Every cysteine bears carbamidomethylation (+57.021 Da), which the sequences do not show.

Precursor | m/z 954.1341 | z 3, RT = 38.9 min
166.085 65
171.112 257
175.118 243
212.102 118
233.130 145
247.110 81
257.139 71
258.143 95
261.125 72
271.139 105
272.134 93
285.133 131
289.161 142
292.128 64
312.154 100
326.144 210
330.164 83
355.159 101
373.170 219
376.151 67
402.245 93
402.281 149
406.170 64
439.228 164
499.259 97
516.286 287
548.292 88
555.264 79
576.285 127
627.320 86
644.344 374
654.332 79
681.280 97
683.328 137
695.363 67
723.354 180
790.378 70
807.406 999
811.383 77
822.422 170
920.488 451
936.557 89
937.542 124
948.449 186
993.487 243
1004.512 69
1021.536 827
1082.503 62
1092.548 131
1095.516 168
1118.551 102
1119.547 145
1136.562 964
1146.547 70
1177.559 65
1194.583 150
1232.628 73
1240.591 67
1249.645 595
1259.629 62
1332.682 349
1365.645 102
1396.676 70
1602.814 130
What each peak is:
y(1)	175.118
y(2)	289.161
y(3)	402.245
y(4)	516.286
y(5)	644.344
y(6)	807.406
y(7)	920.488
y(8)	1021.536
y(9)	1136.562
y(10)	1249.645
y(11)	1396.676
b(2)	171.112
b(3)	258.143
b(4)	373.170
b(8)	811.383
b(9)	948.449
b(10)	1095.516
b(11)	1194.583
b(13)	1365.645
b(13)++	683.328
y(2)-NH3	272.134
y(4)-NH3	499.259
y(5)-NH3	627.320
y(6)-NH3	790.378
y(8)-NH3	1004.512
y(9)-H2O	1118.551
y(9)-NH3	1119.547
y(10)-NH3	1232.628
y(11)-CH4SO	1332.682
y(14)-CH4SO	1602.814
b(4)-H2O	355.159
b(7)-NH3	681.280
b(11)-NH3	1177.559
int(PN)	212.102
int(M(ox)I-CO)	233.130
int(VM(ox))	247.110
int(HF-CO)	257.139
int(M(ox)I)	261.125
int(VGN)	271.139
int(HF)	285.133
int(YQ)	292.128
int(IDT-H2O)	312.154
int(PNN)	326.144
int(IDT)	330.164
int(M(ox)ID)	376.151
int(YQN)	406.170
int(PNNI)	439.228
int(PNNIH)	576.285
int(PNNIHF)	723.354
Best match: LGSDPNNIHFVGNVM(ox)IDTLYQNINR (99%)
Formula: C124H194N36O40S; Theoretical neutral mass: 2859.3974 Da; Matched intensity: 86%; Protein: UDP-N-acetylglucosamine 2-epimerase (Fjoh_1039, A5FL47); Protein positions: 162-186; Taxon: Flavobacterium johnsoniae; Neutral mass: 2859.380 Da; Residues whose order the peaks leave open: L1-G2, P5-I8, G12-N13

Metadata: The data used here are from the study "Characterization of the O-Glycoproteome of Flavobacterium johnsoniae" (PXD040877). In terms of species, the sample is from Flavobacterium johnsoniae UW101. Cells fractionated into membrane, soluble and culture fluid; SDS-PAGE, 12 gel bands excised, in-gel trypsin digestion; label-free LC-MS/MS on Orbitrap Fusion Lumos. Experimental condition: strain: UW101; material: soluble fraction; extract: SDS-PAGE gel bands, trypsin digest. Proteins were proteolysed with trypsin. Instrument used: Orbitrap Fusion Lumos.